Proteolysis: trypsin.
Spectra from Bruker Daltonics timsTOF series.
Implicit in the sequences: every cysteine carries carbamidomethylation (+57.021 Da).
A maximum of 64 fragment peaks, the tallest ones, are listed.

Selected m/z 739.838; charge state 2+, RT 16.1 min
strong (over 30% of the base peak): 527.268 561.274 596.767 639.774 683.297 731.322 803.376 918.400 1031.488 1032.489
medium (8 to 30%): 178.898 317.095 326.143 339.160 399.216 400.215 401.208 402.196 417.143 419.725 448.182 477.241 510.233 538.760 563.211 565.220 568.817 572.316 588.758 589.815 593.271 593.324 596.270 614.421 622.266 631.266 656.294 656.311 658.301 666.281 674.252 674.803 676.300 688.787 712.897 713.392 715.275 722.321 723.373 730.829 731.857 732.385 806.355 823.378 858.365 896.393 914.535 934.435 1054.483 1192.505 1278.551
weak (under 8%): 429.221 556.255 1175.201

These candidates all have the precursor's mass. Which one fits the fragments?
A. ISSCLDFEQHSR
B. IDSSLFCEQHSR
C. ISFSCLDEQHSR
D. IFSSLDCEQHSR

Answer A: ISSCLDFEQHSR. b and y ion matches: 15 for A, 6 for B, 7 for C and 5 for D.

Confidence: 0.99
Explained peaks: 399.216 (y3), 402.196 (y6++), 448.182 (b4), 510.233 (y4-NH3), 527.268 (y4), 561.274 (b5), 596.270 (y9++), 631.266 (y10-NH3++), 639.774 (y10++), 656.311 (y5), 676.300 (b6), 683.297 (y11++), 730.829 (parent-H2O++), 731.322 (parent-NH3++), 803.376 (y6), 823.378 (b7), 918.400 (y7), 1031.488 (y8), 1032.489 (y8 M+1), 1278.551 (y10)